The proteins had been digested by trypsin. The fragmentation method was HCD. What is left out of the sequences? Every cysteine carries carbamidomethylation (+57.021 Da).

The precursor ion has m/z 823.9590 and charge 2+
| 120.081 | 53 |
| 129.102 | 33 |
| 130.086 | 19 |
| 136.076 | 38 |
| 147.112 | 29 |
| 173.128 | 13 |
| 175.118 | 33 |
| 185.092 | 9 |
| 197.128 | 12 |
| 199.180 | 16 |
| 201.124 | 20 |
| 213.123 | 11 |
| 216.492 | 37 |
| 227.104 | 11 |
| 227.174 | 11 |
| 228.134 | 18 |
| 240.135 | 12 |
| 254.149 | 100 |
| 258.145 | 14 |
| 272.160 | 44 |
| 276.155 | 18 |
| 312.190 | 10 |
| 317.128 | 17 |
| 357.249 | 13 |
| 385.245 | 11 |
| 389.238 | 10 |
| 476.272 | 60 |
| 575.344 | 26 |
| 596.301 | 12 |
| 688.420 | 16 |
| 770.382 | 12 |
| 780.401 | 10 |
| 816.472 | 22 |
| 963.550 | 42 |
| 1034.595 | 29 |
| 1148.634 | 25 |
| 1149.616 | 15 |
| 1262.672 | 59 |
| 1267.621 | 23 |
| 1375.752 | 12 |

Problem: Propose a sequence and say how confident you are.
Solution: ASLINNAFQLVSIEK
Chance of being right: 0.99

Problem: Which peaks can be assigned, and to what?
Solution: 147.112 is y_1 | 276.155 is y_2 | 389.238 is y_3 | 476.272 is y_4 | 575.344 is y_5 | 688.420 is y_6 | 816.472 is y_7 | 963.550 is y_8 | 1034.595 is y_9 | 1148.634 is y_10 | 1262.672 is y_11 | 1375.752 is y_12 | 272.160 is b_3 | 385.245 is b_4 | 129.102 is y_1-H2O | 130.086 is y_1-NH3 | 258.145 is y_2-H2O | 254.149 is b_3-H2O | 596.301 is b_6-NH3 | 357.249 is a_4 | 173.128 is int(SL-CO) | 199.180 is int(LI-CO) | 201.124 is int(SL) | 227.174 is int(LI) | 228.134 is int(IN) | 120.081 is immonium F

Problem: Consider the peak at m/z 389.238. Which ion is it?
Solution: m/z 389.238: y_3, the last 3 residues (IEK), charge 1+.

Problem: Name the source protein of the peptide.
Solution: Endoplasmic reticulum aminopeptidase 1 (Erap1, Q9EQH2), residues 626 to 640.

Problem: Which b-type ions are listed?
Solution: b3 and b4.

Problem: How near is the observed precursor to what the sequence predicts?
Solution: m/z (calc) = 823.9592; error = -0.3 ppm.